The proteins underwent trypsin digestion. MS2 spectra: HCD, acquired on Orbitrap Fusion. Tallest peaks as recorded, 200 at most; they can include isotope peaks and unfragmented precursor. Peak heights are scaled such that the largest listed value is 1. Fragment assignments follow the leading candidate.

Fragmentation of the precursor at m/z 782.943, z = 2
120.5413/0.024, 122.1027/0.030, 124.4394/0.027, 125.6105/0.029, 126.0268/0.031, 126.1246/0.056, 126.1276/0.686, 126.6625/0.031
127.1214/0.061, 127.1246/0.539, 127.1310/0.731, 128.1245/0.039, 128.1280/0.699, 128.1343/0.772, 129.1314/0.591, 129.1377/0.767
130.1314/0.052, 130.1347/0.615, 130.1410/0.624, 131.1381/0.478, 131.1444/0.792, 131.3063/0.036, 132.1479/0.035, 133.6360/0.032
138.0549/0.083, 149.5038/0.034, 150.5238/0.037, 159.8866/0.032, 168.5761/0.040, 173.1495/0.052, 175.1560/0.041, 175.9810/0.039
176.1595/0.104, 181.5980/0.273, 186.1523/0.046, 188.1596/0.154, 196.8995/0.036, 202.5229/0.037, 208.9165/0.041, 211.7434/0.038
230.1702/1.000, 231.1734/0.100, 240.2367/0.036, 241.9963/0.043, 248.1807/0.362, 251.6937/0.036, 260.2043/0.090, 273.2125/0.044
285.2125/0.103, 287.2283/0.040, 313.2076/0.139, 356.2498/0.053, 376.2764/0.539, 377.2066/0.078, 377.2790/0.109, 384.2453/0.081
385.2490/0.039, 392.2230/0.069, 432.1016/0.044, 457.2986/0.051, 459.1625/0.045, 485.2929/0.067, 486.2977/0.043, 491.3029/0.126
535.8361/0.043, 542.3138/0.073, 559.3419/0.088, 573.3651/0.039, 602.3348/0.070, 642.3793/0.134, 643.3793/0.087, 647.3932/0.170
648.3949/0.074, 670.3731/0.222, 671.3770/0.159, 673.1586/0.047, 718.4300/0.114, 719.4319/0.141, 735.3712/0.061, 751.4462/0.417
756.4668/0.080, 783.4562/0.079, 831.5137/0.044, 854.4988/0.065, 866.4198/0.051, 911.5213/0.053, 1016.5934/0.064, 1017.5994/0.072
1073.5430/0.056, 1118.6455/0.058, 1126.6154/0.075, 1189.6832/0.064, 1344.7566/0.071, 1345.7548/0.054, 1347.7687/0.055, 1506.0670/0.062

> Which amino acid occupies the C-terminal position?
The residue is lysine (K).

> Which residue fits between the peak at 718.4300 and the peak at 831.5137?
With a residue mass of 113.0841, leucine or isoleucine (L/I) matches the gap of 113.0837.

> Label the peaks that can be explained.
126.1246 reporter ion; 126.1276 reporter ion; 127.1214 reporter ion; 127.1246 reporter ion; 127.1310 reporter ion; 128.1245 reporter ion; 128.1280 reporter ion; 128.1343 reporter ion; 129.1314 reporter ion; 129.1377 reporter ion; 130.1314 reporter ion; 130.1347 reporter ion; 130.1410 reporter ion; 131.1381 reporter ion; 131.1444 reporter ion; 132.1479 reporter ion 13C; 230.1702 whole tag; 231.1734 whole tag 13C; 376.2764 y(1); 377.2066 b(1); 377.2790 y(1) 13C; 384.2453 b(2)-CH4SO; 385.2490 b(2)-CH4SO 13C; 485.2929 b(3)-CH4SO; 486.2977 b(3)-CH4SO 13C; 491.3029 y(2); 542.3138 b(4)-CH4SO; 647.3932 y(4); 648.3949 y(4) 13C; 670.3731 b(5)-CH4SO; 671.3770 b(5)-CH4SO 13C; 718.4300 y(5); 783.4562 b(6)-CH4SO; 831.5137 y(6); 854.4988 b(7)-CH4SO; 911.5213 b(8)-CH4SO; 1016.5934 y(8); 1017.5994 y(8) 13C

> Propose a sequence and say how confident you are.
[+229.1629]-M[+15.9949]ATGQIAGVDK[+229.1629]
Certainty: secure